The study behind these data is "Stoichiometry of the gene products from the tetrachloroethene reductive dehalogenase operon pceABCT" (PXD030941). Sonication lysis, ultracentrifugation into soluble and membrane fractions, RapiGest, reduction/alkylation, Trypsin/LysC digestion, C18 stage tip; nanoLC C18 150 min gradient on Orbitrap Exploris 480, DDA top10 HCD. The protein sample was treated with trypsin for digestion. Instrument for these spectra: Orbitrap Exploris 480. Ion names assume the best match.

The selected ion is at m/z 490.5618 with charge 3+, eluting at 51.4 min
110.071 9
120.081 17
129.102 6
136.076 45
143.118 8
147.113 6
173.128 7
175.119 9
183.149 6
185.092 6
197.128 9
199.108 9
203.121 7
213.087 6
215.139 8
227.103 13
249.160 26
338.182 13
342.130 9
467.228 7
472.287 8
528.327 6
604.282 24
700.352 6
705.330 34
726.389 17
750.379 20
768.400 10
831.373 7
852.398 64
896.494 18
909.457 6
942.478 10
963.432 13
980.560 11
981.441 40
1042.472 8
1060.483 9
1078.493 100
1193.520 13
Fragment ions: 175.119 is y1 +R, 338.182 is y2 +Y, 467.228 is y3 +E, 604.282 is y4 +H, 705.330 is y5 +T, 852.398 is y6 +F, 981.441 is y7 +E, 1078.493 is y8 +P, 1193.520 is y9 +D, 963.432 is y7-H2O, 1060.483 is y8-H2O, 249.160 is a2, 185.092 is internal DP-CO, 199.108 is internal PE-CO, 213.087 is internal DP, 227.103 is internal PE, 342.130 is internal DPE, 110.071 is immonium H, 120.081 is immonium F, 136.076 is immonium Y
Putative IDs: {"LYDPEFTHEYR": "99%"}
Molecular formula: C68H92N16O21; Theoretical neutral mass: 1468.6623 Da; Cleavages seen: 9 of 10; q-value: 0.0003; Neutral mass: 1468.664 Da